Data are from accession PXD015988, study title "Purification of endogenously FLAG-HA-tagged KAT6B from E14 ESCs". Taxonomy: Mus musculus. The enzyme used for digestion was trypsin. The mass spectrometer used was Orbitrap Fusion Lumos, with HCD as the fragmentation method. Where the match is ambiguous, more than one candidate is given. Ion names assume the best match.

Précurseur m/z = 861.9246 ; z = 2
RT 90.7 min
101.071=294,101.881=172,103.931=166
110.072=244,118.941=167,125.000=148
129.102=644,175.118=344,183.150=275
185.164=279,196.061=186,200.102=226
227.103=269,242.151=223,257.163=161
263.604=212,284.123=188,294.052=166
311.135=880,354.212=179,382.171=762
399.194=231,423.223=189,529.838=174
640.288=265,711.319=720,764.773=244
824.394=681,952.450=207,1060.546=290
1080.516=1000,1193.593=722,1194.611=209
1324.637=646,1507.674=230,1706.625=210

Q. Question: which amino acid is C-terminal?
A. Arginine, R.

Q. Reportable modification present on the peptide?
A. Yes (carbamidomethylation on C13).

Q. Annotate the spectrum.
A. y9 at 1080.516; b3-NH3 at 311.135; b4-NH3 at 382.171; y10 at 1193.593; y6 at 711.319; y7 at 824.394; y11 at 1324.637; y1 at 175.118; a1 at 101.071; y5 at 640.288; b4 at 399.194; b2 at 200.102; y8 at 952.450

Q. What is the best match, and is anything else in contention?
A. QAQAMIQQLAAYC[+57.0215]AR [high]

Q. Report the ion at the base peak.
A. Identity of m/z 1080.516: y9 - the last 9 residues (QQLAAYCAR), charge 1+.